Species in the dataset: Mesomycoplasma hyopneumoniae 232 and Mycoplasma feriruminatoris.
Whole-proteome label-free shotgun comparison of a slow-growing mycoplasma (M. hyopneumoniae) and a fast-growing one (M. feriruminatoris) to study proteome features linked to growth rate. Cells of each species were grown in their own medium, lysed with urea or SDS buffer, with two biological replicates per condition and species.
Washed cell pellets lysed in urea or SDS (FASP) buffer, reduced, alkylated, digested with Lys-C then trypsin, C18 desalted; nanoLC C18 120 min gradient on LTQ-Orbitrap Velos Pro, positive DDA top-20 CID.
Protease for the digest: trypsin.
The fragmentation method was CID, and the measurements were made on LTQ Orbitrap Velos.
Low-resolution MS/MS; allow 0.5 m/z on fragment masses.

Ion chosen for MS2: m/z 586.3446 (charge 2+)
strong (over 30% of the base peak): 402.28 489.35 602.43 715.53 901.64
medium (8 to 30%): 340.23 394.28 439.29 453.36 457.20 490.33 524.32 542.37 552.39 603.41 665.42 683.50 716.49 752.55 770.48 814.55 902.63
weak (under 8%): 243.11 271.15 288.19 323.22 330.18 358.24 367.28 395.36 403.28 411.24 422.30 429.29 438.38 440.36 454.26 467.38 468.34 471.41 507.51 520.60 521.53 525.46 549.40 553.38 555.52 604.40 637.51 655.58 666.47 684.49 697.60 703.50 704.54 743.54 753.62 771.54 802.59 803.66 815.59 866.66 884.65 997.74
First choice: GGGVSVLLSNLR - confident, 99%
Chemical formula: C50H90N16O16; Calculated monoisotopic mass: 1170.6721 Da; Precursor error: +2.2 ppm; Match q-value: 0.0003; Taxon: Mesomycoplasma hyopneumoniae; Order not fixed by the main ion series: G1-V4
Fragment assignments:
  288.19 y2
  402.28 y3
  489.35 y4
  602.43 y5
  715.53 y6
  814.55 y7
  901.64 y8
  358.24 b5
  457.20 b6
  683.50 b8
  770.48 b9
  997.74 b11
  471.41 y4-H2O
  340.23 b5-H2O
  439.29 b6-H2O
  552.39 b7-H2O
  665.42 b8-H2O
  752.55 b9-H2O
  243.11 a4
  330.18 a5
  429.29 a6
  542.37 a7
  403.28 y3 M+1
  440.36 b6-H2O M+1
  490.33 y4 M+1
  553.38 b7-H2O M+1
  603.41 y5 M+1
  666.47 b8-H2O M+1
  684.49 b8 M+1
  716.49 y6 M+1
  753.62 b9-H2O M+1
  771.54 b9 M+1
  815.59 y7 M+1
  902.63 y8 M+1